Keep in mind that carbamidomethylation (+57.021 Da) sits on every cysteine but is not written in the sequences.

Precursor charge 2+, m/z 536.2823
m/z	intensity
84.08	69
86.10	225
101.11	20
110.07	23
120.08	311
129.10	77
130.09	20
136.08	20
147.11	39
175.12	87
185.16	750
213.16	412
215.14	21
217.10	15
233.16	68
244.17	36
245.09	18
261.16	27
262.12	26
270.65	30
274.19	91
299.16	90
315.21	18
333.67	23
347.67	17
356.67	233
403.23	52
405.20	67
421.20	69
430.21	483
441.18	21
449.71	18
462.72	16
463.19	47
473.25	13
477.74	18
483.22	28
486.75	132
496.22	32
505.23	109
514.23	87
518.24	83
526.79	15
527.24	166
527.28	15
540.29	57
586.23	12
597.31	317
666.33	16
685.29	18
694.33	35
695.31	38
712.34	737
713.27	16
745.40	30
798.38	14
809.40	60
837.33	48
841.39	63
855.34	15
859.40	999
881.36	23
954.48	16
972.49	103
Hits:
1) VLFN[Deamidated]GHEVR (99%)
Chemical formula: C48H74N14O14 | Precursor error: -0.8 ppm | Explained intensity: 80% | Cleavages seen: 8 of 8 | Precursor neutral mass: 1070.550 Da
Annotated peaks: 175.12: y1, 274.19: y2, 403.23: y3, 540.29: y4, 270.65: y4++, 597.31: y5, 299.16: y5++, 712.34: y6, 356.67: y6++, 859.40: y7, 430.21: y7++, 972.49: y8, 486.75: y8++, 213.16: b2, 798.38: b7, 694.33: y6-H2O, 695.31: y6-NH3, 347.67: y6-H2O++, 841.39: y7-H2O, 421.20: y7-H2O++, 954.48: y8-H2O, 477.74: y8-H2O++, 185.16: a2, 527.28: precursor-H2O++, 233.16: int LF-CO, 261.16: int LF, 86.10: L/I immonium, 110.07: H immonium, 120.08: F immonium

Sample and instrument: Biological source: Prevotella intermedia ATCC 25611 = DSM 20706. Conditions of this sample: strain: ATCC 25611. Enzyme: trypsin. For these measurements the instrument was Orbitrap Fusion Lumos.